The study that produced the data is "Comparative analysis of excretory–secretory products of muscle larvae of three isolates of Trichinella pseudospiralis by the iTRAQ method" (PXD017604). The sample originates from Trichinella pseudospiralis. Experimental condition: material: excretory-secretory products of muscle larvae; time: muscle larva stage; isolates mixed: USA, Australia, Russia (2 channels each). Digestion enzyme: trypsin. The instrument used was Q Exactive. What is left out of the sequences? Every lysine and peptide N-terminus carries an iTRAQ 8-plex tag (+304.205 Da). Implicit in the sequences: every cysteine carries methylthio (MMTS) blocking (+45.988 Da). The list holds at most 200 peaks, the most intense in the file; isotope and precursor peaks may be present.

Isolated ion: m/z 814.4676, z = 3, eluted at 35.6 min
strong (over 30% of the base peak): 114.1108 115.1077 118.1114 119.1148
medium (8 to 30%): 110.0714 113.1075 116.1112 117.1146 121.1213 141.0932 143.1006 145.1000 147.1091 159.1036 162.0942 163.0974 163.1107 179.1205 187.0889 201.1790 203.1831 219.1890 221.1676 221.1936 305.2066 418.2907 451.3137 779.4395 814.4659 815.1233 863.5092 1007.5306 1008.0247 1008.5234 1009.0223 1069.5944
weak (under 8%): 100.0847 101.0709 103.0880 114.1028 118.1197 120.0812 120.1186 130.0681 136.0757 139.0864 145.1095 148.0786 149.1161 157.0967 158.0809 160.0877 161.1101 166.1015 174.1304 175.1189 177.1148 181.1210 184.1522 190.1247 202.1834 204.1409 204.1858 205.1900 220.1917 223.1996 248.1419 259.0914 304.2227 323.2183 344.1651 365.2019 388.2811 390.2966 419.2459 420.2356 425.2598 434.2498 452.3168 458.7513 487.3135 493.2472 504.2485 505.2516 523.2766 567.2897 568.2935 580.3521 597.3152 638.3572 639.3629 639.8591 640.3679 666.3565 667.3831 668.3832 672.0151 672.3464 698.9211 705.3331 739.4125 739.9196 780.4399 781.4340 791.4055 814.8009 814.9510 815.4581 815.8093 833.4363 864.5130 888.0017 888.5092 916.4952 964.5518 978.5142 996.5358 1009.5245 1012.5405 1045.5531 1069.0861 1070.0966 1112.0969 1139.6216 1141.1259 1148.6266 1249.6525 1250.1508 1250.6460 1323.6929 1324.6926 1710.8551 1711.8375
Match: LCVLHEKTPVSEK, probability 99%
Modifications: only the fixed ones; Calculated monoisotopic mass: 2440.3950 Da; Precursor error: -5.7 ppm; Protein match: Albumin (ALB, P02769)
Assignments:
- 115.1077: reporter
- 119.1148: reporter
- 114.1108: reporter
- 118.1114: reporter
- 116.1112: reporter
- 418.2907: b1
- 121.1213: reporter
- 117.1146: reporter
- 814.4659: p+++
- 451.3137: y1
- 863.5092: y5
- 113.1075: reporter
- 779.4395: b4
- 110.0714: immonium H
- 814.8009: p+++ iso1
- 667.3831: y3
- 666.3565: b3
- 567.2897: b2
- 916.4952: b5
- 888.5092: y10++
- 668.3832: y3 iso1
- 864.5130: y5 iso1
- 780.4399: b4 iso1
- 638.3572: a3
- 739.4125: b7++
- 1012.5405: y12++
- 120.1186: reporter
- 580.3521: y2
- 1045.5531: b6
- 118.1197: reporter
- 114.1028: reporter
- 964.5518: y6
- 452.3168: y1 iso1
- 698.9211: y7++
- 390.2966: a1
- 568.2935: b2 iso1
- 888.0017: b10++
- 458.7513: b5++
- 739.9196: b7++ iso1
- 639.3629: a3 iso1
- 523.2766: b6++